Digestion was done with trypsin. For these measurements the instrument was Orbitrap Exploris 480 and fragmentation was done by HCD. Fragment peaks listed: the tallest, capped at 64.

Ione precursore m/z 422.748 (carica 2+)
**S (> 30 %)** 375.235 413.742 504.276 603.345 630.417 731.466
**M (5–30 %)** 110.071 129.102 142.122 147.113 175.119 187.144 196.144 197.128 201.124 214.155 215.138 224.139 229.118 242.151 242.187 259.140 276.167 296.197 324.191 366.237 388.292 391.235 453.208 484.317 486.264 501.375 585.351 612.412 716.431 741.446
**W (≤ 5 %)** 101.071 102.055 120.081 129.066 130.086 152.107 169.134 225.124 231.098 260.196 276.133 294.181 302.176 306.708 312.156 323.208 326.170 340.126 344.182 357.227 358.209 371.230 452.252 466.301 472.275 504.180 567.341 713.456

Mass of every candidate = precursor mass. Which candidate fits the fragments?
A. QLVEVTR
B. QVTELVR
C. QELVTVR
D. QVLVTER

Best fit: A

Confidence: 99%
Labelled peaks: 175.12 y(1), 276.17 y(2), 375.24 y(3), 504.28 y(4), 603.35 y(5), 302.18 y(5)^2+, 716.43 y(6), 242.15 b(2), 259.14 y(2)-17, 357.23 y(3)-18, 358.21 y(3)-17, 486.26 y(4)-18, 224.14 b(2)-18, 225.12 b(2)-17, 323.21 b(3)-18, 324.19 b(3)-17, 452.25 b(4)-18, 101.07 a(1), 214.16 a(2), 413.74 p-18^2+, 201.12 int(VT), 229.12 int(VE), 102.06 imm E